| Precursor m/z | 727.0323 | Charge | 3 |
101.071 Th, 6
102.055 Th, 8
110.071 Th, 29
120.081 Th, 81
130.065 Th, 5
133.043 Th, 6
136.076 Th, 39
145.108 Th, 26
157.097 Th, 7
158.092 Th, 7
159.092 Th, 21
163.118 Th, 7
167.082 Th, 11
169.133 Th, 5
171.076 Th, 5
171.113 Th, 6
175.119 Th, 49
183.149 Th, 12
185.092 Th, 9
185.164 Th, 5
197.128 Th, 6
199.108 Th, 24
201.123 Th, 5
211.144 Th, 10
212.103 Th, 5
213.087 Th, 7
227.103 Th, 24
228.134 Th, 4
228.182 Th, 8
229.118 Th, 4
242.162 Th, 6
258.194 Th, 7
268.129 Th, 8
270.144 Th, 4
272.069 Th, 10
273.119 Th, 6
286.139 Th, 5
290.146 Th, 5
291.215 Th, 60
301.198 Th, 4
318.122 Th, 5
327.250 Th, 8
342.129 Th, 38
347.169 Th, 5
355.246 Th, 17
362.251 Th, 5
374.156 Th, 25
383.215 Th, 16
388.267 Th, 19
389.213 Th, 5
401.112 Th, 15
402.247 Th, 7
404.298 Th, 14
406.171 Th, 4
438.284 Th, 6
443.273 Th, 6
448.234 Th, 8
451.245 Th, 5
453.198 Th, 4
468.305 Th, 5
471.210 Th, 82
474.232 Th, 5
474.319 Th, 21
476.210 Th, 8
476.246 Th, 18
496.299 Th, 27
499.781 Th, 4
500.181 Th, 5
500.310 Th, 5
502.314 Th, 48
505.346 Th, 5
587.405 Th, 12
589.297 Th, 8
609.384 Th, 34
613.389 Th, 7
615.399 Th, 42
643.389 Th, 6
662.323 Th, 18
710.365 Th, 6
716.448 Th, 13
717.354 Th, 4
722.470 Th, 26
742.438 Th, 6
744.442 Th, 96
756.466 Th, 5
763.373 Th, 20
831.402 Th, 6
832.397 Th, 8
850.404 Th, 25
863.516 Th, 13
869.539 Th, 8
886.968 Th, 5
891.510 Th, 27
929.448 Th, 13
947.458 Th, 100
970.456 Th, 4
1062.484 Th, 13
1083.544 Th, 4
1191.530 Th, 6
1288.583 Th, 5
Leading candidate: (itraq4)-PLFLEFPEDPSTWSVDR
Reliability: 0.99
Also possible: none found
Elemental formula: C99[13C]3H147N22[15N]O30
Theoretical neutral mass: 2178.0755 Da
Share of listed intensity explained: 57%
Bond coverage: 16 of 16
Precursor neutral mass: 2178.075 Da
Stretches of unproven order: none
Fragment ions: 175.119 = y1, 290.146 = y2, 389.213 = y3, 476.246 = y4, 662.323 = y5, 763.373 = y6, 850.404 = y7, 947.458 = y8, 474.232 = y8(2+), 1062.484 = y9, 1191.530 = y10, 1288.583 = y11, 242.162 = b1, 355.246 = b2, 502.314 = b3, 615.399 = b4, 744.442 = b5, 891.510 = b6, 158.092 = y1-17, 273.119 = y2-17, 832.397 = y7-18, 929.448 = y8-18, 327.250 = a2, 474.319 = a3, 587.405 = a4, 716.448 = a5, 863.516 = a6, 157.097 = int(PS-28), 167.082 = int(PS-18), 185.092 = int(PS), 199.108 = int(PE-28), 213.087 = int(DP), 227.103 = int(PE), 268.129 = int(PST-18), 286.139 = int(PST), 342.129 = int(PED), 102.055 = Imm-E, 120.081 = Imm-F, 159.092 = Imm-W, 145.108 = whole tag

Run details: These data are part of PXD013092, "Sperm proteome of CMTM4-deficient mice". Sample species: Mus musculus. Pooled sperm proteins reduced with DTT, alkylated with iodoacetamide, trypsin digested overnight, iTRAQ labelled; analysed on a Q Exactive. Sample conditions: material: sperm; itraq mix: Cmtm4 knockout and wild type. The digesting enzyme was trypsin. These spectra were measured on Q Exactive.